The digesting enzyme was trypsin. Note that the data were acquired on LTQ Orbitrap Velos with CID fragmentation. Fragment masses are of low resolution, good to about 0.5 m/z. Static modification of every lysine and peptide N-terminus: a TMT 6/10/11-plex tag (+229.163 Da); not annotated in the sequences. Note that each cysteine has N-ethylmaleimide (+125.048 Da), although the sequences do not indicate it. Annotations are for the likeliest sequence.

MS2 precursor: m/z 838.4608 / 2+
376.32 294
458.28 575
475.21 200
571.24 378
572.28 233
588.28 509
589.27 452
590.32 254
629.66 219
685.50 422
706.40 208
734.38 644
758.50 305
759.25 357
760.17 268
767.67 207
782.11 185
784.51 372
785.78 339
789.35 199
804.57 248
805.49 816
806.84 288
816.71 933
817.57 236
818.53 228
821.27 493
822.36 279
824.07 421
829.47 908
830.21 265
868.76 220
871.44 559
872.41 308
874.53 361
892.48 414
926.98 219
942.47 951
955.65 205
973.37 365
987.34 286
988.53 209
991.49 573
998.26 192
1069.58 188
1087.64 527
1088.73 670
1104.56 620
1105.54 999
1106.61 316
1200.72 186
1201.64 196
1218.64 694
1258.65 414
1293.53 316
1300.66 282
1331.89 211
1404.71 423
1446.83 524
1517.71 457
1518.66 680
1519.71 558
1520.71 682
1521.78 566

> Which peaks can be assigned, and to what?
b1 = 458.28 | b2 = 571.24 | y5 = 572.28 | y6 = 685.50 | a3 = 706.40 | b3 = 734.38 | y7 = 784.51 | b4 = 805.49 | prec-H2O^2+ = 829.47 | prec-NH3^2+ = 830.21 | y8 = 871.44 | y8 iso1 = 872.41 | b5 = 892.48 | y9 = 942.47 | b6 = 991.49 | b7 = 1104.56 | y10 = 1105.54 | y10 iso1 = 1106.61 | y11-H2O = 1200.72 | y11-NH3 = 1201.64 | y11 = 1218.64 | b9-H2O = 1258.65 | b10 = 1404.71

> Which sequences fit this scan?
- CLYASVLTAQPR - 99%

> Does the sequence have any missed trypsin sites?
None were missed.

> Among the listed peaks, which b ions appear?
b1, b2, b3, b4, b5, b6, b7 and b10.

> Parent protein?
Elongation factor 2 (Eef2, P58252), residues 728 to 739.

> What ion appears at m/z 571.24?
That peak, m/z 571.24, is b2: the first 2 residues (CL), charge 1+.